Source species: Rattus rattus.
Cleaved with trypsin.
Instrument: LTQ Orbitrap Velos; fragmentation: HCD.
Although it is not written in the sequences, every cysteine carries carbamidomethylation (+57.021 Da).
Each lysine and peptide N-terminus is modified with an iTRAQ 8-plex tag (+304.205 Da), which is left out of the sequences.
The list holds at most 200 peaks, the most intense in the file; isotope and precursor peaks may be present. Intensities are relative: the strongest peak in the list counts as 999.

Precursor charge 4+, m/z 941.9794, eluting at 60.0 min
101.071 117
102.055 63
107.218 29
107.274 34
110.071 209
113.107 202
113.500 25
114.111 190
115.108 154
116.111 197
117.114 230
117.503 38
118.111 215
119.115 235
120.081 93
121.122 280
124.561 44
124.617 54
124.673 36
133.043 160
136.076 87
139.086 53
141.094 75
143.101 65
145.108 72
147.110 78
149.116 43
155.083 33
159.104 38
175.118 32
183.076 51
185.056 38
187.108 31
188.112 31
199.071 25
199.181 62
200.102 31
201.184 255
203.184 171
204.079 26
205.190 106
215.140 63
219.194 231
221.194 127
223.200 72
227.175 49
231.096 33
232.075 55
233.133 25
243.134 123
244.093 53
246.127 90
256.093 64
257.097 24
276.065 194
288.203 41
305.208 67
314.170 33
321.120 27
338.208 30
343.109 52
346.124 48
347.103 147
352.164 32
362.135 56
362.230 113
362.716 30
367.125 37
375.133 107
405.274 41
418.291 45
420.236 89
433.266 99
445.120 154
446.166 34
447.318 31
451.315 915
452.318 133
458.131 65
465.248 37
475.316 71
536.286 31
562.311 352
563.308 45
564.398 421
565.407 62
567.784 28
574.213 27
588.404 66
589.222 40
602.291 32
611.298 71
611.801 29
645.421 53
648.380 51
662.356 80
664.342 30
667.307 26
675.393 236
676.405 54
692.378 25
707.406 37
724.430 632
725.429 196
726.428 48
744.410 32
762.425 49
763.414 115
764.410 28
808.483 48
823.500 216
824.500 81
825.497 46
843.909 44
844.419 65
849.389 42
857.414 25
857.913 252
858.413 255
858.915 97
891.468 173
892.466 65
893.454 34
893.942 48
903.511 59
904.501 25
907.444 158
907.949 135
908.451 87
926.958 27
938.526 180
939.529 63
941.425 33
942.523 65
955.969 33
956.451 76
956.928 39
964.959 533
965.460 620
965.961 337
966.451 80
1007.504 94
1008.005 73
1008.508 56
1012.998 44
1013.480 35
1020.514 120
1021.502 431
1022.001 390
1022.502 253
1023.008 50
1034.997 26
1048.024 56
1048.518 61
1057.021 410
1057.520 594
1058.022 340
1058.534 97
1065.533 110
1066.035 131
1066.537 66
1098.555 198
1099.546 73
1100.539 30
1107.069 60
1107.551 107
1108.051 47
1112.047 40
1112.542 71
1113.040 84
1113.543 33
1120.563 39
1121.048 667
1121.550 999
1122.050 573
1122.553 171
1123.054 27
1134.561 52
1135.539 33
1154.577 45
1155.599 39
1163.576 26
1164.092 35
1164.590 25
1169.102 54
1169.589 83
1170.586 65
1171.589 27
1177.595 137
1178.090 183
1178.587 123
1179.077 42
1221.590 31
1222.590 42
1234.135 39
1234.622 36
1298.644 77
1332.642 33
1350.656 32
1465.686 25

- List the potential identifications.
  GAEISEENSEGGLHVDLAQIIEACDVCLK
How sure: confident

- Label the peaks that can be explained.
  101.071: immonium Q | 102.055: immonium E | 110.071: immonium H | 113.107: reporter ion | 114.111: reporter ion | 115.108: reporter ion | 116.111: reporter ion | 117.114: reporter ion | 118.111: reporter ion | 119.115: reporter ion | 121.122: reporter ion | 133.043: immonium C(cam) | 199.181: int. II-CO | 200.102: int. AQ | 204.079: int. AC-CO | 215.140: int. EI-CO | 227.175: int. II | 232.075: int. AC | 243.134: int. EI | 244.093: int. EN | 276.065: int. CD | 305.208: tag ion | 314.170: int. AEI | 346.124: int. SEE | 347.103: int. ACD | 352.164: int. HVD | 362.230: b1+ | 362.716: y3++ | 375.133: int. CDV | 405.274: a2+ | 433.266: b2+ | 446.166: int. ACDV | 451.315: y1+ | 452.318: y1+ isotope | 465.248: int. LHVD | 562.311: b3+ | 563.308: b3+ isotope | 564.398: y2+ | 565.407: y2+ isotope | 675.393: b4+ | 676.405: b4+ isotope | 707.406: y3-NH3+ | 724.430: y3+ | 725.429: y3+ isotope | 726.428: y3+ 2nd isotope | 744.410: b5-H2O+ | 762.425: b5+ | 823.500: y4+ | 824.500: y4+ isotope | 825.497: y4+ 2nd isotope | 849.389: b14-NH3++ | 857.913: b14++ | 858.413: b14++ isotope | 858.915: b14++ 2nd isotope | 891.468: b6+ | 892.466: b6+ isotope | 907.444: b15++ | 907.949: b15++ isotope | 908.451: b15++ 2nd isotope | 938.526: y5+ | 939.529: y5+ isotope | 955.969: b16-H2O++ | 956.451: b16-NH3++ | 964.959: b16++ | 965.460: b16++ isotope | 965.961: b16++ 2nd isotope | 966.451: b16++ 3rd isotope | 1012.998: b17-NH3++ | 1020.514: b7+ | 1021.502: b17++ | 1022.001: b17++ isotope | 1022.502: b17++ 2nd isotope | 1023.008: b17++ 3rd isotope | 1048.024: b18-H2O++ | 1048.518: b18-H2O++ isotope | 1057.021: b18++ | 1057.520: b18++ isotope | 1058.022: b18++ 2nd isotope | 1058.534: b18++ 3rd isotope | 1098.555: y6+ | 1099.546: y6+ isotope | 1100.539: y6+ 2nd isotope | 1112.047: b19-H2O++ | 1112.542: b19-NH3++ | 1113.040: b19-NH3++ isotope | 1113.543: b19-NH3++ 2nd isotope | 1121.048: b19++ | 1121.550: b19++ isotope | 1122.050: b19++ 2nd isotope | 1122.553: b19++ 3rd isotope | 1134.561: b8+ | 1169.589: y7+ | 1170.586: y7+ isotope | 1171.589: y7+ 2nd isotope | 1177.595: b20++ | 1178.090: b20++ isotope | 1178.587: b20++ 2nd isotope | 1179.077: b20++ 3rd isotope | 1221.590: b9+ | 1222.590: b9+ isotope | 1234.135: b21++ | 1234.622: b21++ isotope | 1298.644: y8+

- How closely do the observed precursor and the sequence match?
  The theoretical value, m/z 941.9787, yields a relative error of +0.7 ppm.

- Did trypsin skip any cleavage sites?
  Zero missed sites.

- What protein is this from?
  Eukaryotic translation initiation factor 3 subunit M (Eif3m, A6HNV6, Rattus norvegicus), residues 26 to 54.